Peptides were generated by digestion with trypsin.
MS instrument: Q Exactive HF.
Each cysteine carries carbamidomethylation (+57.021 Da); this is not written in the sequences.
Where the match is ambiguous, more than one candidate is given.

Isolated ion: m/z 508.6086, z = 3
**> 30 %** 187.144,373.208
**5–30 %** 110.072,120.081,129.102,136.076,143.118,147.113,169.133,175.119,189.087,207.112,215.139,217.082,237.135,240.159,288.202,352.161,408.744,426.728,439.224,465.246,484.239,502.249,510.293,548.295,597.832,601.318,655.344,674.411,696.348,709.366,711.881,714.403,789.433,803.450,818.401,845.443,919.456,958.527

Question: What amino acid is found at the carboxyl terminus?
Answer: Lysine, symbol K.

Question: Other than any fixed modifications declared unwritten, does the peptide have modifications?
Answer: The answer is no.

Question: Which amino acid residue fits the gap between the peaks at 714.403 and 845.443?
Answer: A gap of 131.040 fits methionine (M), residue mass 131.040.

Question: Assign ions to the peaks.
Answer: 110.072 = immonium H, 129.102 = y1-H2O, 147.113 = y1, 187.144 = a2, 215.139 = b2, 237.135 = int. VH, 352.161 = int. DVH, 373.208 = y3, 465.246 = int. LDVH, 484.239 = y4-H2O, 502.249 = y4, 548.295 = y9++, 597.832 = y10++, 601.318 = y5, 655.344 = y11++, 711.881 = y12++, 714.403 = y6, 845.443 = y7, 958.527 = y8

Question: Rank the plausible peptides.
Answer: TLDVHLMIVEPEK [firm]

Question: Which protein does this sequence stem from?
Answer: Ribulose-phosphate 3-epimerase (rpe, P74061), residues 64 to 76.